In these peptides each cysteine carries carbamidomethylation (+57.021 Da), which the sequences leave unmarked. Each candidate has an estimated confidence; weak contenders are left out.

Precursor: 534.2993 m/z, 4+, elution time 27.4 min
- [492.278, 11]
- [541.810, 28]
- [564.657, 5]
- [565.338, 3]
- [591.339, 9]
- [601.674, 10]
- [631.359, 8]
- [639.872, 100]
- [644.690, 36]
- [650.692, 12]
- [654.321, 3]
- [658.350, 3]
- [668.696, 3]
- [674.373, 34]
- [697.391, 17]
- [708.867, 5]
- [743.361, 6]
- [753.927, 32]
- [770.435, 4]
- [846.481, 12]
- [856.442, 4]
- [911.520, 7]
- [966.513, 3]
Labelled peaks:
770.435 → y6
492.278 → y8++
541.810 → y9++
591.339 → y10++
639.872 → y11++
697.391 → y12++
753.927 → y13++
846.481 → y15++
564.657 → y15+++
650.692 → y17+++
674.373 → y18+++
856.442 → b8
966.513 → y8-NH3
631.359 → y11-NH3++
Proposed peptide: LAEEGKLDPVVGRQPQIER (prob. 99%)
PTMs: none
Formula: C92H156N28O30
Calculated mass: 2133.1542 Da
Matched intensity: 78%
Bond coverage: 10 of 18
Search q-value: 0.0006

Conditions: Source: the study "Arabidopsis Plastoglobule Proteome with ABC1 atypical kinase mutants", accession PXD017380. Species: Arabidopsis thaliana. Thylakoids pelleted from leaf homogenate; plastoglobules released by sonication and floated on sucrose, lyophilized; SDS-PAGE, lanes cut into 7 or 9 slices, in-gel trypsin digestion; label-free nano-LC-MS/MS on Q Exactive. Recorded for this sample: strain: Col-0; time: 2.5 weeks growth; medium: soil, 16 hour photoperiod. The peptides result from digestion with trypsin. Analysis was carried out on Q Exactive.